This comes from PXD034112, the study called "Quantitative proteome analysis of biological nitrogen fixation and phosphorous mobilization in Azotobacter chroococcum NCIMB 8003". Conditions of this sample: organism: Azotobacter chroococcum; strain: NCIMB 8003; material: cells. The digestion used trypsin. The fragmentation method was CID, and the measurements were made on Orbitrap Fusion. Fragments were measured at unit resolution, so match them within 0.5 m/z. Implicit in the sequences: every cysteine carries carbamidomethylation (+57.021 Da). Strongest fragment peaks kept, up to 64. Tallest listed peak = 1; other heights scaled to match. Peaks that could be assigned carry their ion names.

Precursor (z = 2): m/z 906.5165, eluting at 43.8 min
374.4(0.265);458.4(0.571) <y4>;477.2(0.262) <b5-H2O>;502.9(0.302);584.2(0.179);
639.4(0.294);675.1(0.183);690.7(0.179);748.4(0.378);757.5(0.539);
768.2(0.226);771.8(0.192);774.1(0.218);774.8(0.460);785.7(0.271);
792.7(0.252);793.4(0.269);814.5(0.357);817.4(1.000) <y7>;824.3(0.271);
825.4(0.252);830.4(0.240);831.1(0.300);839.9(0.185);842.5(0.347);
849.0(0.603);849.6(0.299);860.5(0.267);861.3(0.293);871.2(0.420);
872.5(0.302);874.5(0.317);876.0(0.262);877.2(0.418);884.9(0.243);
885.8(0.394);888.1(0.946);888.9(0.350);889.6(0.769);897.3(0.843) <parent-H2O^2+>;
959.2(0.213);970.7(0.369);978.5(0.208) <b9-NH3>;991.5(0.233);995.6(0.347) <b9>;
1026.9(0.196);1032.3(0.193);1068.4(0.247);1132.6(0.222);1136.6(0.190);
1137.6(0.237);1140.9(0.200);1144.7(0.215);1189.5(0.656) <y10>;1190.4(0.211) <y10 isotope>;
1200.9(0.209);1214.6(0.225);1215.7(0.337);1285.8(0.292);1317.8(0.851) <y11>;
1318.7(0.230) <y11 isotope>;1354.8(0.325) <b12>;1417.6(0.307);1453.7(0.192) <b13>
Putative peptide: PAVKVKENEPFDVALR, highly likely
Mods: none
Chemical formula: C82H134N22O24
Monoisotopic mass: 1810.9941 Da
Precursor error: +13.4 ppm
Matched intensity: 26%
Backbone bonds with an ion: 5 of 15
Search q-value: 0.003
Neutral mass: 1811.018 Da
Stretches of unproven order: P1-V5, E7-E9, P10-D12, A14-R16